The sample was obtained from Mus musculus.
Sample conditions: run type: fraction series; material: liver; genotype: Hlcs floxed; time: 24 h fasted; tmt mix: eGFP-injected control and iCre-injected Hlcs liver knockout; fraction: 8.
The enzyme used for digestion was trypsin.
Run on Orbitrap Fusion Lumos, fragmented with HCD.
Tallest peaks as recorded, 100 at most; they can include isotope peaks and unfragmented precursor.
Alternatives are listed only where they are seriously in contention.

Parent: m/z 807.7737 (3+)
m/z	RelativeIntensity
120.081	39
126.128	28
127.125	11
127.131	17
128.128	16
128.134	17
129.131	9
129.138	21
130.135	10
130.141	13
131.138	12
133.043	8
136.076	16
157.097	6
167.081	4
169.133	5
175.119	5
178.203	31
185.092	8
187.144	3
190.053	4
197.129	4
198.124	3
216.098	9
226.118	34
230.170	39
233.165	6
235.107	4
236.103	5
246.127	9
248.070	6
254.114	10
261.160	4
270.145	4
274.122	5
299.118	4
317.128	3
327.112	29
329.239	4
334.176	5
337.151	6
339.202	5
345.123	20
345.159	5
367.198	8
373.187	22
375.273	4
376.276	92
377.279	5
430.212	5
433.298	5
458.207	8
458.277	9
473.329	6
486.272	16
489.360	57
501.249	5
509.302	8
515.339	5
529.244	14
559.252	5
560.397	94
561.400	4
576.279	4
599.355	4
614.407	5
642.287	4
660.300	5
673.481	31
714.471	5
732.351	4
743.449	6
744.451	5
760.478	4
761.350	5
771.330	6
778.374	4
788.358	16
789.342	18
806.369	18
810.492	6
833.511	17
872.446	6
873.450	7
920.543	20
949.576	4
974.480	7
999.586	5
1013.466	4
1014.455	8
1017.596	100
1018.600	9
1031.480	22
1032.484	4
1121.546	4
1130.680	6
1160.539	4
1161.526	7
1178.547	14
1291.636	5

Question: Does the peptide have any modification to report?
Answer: Yes. Modification list: carbamidomethylation on C16 and a TMT 6/10/11-plex tag on K20.

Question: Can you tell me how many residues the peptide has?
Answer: The peptide has 20 residues.

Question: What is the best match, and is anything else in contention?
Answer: LGYAGNTEPQFIIPSC[+57.0215]IAIK[+229.1629] (0.99)

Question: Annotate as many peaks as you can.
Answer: 376.276 y1, 489.360 y2, 560.397 y3, 673.481 y4, 833.511 y5, 920.543 y6, 1017.596 y7, 509.302 y7 2+, 1130.680 y8, 334.176 b3, 576.279 b6, 1031.480 b10, 1178.547 b11, 1291.636 b12, 999.586 y7-H2O, 559.252 b6-NH3, 660.300 b7-NH3, 788.358 b8-H2O, 789.342 b8-NH3, 1013.466 b10-H2O, 1014.455 b10-NH3, 1160.539 b11-H2O, 1161.526 b11-NH3, 157.097 int PS-CO, 167.081 int PS-H2O, 185.092 int PS, 198.124 int PQ-CO, 216.098 int NT, 226.118 int PQ, 233.165 int FI-CO, 235.107 int YA, 246.127 int C[+57.0215]I-CO, 248.070 int SC[+57.0215], 261.160 int FI, 274.122 int C[+57.0215]I, 327.112 int PSC[+57.0215]-H2O, 345.123 int PSC[+57.0215], 345.159 int C[+57.0215]IA, 373.187 int PQF, 458.207 int IPSC[+57.0215], 486.272 int PQFI, 529.244 int PSC[+57.0215]IA, 599.355 int PQFII, 120.081 Imm-F, 133.043 Imm-C(cam), 136.076 Imm-Y, 230.170 cleaved tag, 126.128 reporter, 127.125 reporter, 127.131 reporter, 128.128 reporter, 128.134 reporter, 129.131 reporter, 129.138 reporter, 130.135 reporter, 130.141 reporter, 131.138 reporter, 377.279 y1 13C, 561.400 y3 13C, 1018.600 y7 13C, 1032.484 b10 13C